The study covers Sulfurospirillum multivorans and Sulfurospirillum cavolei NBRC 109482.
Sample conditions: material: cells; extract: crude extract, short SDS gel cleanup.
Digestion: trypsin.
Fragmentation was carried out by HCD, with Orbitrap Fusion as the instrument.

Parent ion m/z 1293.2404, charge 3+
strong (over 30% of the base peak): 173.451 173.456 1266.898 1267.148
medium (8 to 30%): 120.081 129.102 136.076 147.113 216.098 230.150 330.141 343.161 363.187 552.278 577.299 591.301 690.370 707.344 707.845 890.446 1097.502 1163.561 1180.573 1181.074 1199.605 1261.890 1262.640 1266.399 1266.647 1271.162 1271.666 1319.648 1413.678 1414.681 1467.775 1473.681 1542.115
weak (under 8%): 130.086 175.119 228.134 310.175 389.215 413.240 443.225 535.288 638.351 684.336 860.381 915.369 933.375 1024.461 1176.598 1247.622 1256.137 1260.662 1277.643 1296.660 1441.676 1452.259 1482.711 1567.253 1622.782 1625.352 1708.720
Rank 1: WTAPC[Carbamidomethyl]TDTPPTDGQGNPFAAYM[Oxidation]YGVC[Carbamidomethyl]IAEVEVDTK
Reliability: 90%
Other candidates: none found
PTMs: carbamidomethylation on C5, oxidation on M22 and carbamidomethylation on C26
Elemental formula: C169H249N41O58S3
Explained intensity: 20%
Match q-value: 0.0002
Residues whose order the peaks leave open: W1-T8, P9-M22, C26-I27, A28-E29, E31-V32, D33-T34
Interpreted peaks:
mz,ion
120.081,Imm-F
129.102,y1-H2O
130.086,y1-NH3
136.076,Imm-Y
147.113,y1
230.150,y2-H2O
363.187,y3
591.301,y5
690.370,y6
890.446,y8
915.369,b8-H2O
933.375,b8
1163.561,y10
1262.640,y11
1319.648,y12
1482.711,y13